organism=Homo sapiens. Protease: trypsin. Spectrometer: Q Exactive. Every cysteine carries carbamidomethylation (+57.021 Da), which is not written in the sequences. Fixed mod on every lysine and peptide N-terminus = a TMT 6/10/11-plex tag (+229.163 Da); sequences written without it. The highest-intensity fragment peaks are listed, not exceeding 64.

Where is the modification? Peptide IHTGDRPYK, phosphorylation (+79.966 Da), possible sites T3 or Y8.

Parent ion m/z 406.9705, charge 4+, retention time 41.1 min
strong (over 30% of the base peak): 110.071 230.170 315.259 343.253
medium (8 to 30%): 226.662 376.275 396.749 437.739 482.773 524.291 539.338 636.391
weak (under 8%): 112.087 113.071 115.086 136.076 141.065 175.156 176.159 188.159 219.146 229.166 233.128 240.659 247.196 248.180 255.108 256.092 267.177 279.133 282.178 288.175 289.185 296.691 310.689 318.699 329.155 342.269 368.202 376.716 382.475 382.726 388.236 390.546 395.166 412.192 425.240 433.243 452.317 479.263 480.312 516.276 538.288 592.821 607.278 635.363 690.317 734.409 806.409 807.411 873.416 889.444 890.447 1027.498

Assigned site T3: IHT(ph)GDRPYK. Ion(s) y6^2 at 482.773, y2 at 539.338 and y3 at 636.391: match for T3, no match for Y8.

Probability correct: 99%
Interpreted peaks:
H immonium 110.071
R-NH3 immonium 112.087
Y immonium 136.076
tag ion 230.170
b2^2 240.659
b3-H3PO4^2 282.178
b4-H3PO4^2 310.689
a1 315.259
y3^2 318.699
internal-GDR 329.155
b1 343.253
b5-H3PO4^2 368.202
y1 376.275
prec-H3PO4^4 382.475
prec-H3PO4^4 iso1 382.726
y4-NH3^2 388.236
y4^2 396.749
a2 452.317
b2 480.312
y6^2 482.773
y7-H3PO4^2 524.291
y2 539.338
y8-H3PO4^2 592.821
y3 636.391